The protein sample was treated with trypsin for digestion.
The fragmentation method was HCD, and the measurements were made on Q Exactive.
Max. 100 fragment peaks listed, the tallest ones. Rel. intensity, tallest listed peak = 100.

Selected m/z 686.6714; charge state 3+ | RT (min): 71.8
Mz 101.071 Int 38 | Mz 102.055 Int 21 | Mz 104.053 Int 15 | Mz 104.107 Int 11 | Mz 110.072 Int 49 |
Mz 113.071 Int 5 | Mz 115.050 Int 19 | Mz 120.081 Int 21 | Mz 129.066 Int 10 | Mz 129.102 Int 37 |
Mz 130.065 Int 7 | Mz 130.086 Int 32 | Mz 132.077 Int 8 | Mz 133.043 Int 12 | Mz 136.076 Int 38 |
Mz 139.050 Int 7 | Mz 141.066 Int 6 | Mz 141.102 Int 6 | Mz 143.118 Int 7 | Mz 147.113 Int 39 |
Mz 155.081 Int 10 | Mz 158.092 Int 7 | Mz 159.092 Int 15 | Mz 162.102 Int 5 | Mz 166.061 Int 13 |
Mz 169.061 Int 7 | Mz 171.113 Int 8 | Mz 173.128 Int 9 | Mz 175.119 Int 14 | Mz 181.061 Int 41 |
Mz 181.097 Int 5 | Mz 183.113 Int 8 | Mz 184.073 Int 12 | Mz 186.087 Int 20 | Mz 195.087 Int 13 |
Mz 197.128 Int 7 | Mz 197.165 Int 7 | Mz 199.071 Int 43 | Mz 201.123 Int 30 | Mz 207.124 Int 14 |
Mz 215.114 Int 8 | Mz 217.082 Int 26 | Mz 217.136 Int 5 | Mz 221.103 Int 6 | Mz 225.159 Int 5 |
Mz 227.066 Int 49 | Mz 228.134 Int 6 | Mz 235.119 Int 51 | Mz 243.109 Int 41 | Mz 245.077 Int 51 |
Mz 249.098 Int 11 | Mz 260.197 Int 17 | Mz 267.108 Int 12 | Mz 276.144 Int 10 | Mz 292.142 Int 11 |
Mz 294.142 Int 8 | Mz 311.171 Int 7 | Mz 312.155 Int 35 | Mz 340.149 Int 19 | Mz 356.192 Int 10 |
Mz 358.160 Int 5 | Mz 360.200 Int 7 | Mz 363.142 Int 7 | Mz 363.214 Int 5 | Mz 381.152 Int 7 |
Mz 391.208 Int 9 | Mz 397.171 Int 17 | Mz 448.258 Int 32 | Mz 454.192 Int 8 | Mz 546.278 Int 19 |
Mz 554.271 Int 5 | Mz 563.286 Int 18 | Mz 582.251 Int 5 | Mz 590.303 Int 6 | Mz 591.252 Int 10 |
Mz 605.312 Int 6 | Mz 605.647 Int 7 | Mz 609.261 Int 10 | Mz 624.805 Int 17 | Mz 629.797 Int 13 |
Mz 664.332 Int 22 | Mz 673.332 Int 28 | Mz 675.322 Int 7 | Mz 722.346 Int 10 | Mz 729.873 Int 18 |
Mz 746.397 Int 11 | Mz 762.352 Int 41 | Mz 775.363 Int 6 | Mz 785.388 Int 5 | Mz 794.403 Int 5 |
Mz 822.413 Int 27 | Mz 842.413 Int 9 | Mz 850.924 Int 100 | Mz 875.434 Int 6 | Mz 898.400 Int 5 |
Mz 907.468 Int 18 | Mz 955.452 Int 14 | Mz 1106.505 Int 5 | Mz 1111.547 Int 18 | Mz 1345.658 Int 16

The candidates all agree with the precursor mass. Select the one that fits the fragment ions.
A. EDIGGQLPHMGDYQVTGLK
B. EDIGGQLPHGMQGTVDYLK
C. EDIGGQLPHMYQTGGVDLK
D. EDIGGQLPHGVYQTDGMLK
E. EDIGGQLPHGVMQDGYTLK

Option D, EDIGGQLPHGVYQTDGMLK.

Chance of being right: 0.99
Fragment matches:
- 147.113: y1
- 260.197: y2
- 448.258: y4
- 563.286: y5
- 664.332: y6
- 955.452: y8
- 1111.547: y10
- 624.805: y11++
- 1345.658: y12
- 673.332: y12++
- 729.873: y13++
- 822.413: y15++
- 850.924: y16++
- 907.468: y17++
- 605.312: y17+++
- 245.077: b2
- 358.160: b3
- 129.102: y1-H2O
- 130.086: y1-NH3
- 775.363: y7-NH3
- 785.388: y14-NH3++
- 842.413: y16-NH3++
- 227.066: b2-H2O
- 340.149: b3-H2O
- 397.171: b4-H2O
- 454.192: b5-H2O
- 582.251: b6-H2O
- 102.055: a1
- 217.082: a2
- 115.050: GG internal
- 143.118: IG-CO internal
- 158.092: GQ-CO internal
- 171.113: IG internal
- 186.087: GQ internal
- 195.087: HG internal
- 207.124: PH-CO internal
- 228.134: IGG internal
- 235.119: PH internal
- 243.109: GGQ internal
- 292.142: PHG internal
- 356.192: IGGQ internal
- 391.208: PHGV internal
- 554.271: PHGVY internal
- 101.071: Q immonium
- 104.053: M immonium
- 110.072: H immonium
- 136.076: Y immonium
- 605.647: y17+++ iso1